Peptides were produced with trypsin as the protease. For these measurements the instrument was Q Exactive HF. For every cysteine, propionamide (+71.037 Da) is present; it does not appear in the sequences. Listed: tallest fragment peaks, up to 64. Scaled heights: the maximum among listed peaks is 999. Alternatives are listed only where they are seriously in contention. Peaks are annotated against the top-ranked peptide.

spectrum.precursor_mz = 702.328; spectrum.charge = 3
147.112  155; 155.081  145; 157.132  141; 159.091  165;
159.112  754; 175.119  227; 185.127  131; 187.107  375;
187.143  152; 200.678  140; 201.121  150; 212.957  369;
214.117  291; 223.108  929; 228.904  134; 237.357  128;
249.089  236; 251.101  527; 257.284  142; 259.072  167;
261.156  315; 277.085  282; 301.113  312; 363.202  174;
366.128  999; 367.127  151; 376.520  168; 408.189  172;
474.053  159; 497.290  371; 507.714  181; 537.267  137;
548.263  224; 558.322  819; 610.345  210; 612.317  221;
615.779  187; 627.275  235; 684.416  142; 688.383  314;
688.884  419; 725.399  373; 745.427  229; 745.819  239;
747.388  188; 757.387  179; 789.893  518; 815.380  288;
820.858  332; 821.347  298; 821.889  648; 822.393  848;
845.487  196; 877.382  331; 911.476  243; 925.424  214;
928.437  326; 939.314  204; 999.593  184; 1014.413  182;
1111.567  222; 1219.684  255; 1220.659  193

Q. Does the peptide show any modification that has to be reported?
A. Yes, it has oxidation on M3 and oxidation on M6.

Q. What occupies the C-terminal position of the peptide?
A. The residue is lysine (K).

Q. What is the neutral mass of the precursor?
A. 2103.962 Da, where the mass equals 3 times (m/z − 1.00728).

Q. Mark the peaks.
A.
147.11: y1
159.09: imm W
159.11: a2
187.11: b2
363.20: y6++
497.29: y4
612.32: y5
725.40: y6
789.89: y13-CH4SO++
821.89: y13++
822.39: y13++ iso1
911.48: y7

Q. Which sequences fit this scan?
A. {"SVM[Oxidation]EPM[Oxidation]CLEAWLDGHRK": 0.99}

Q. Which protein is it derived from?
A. 3-hydroxyanthranilate 3,4-dioxygenase (HAAO, Q0VCA8), residues 176 to 192.

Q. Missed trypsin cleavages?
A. Number missed: 1, directly after R16.

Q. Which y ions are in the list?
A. y1, y4, y5, y6, y7 and y13.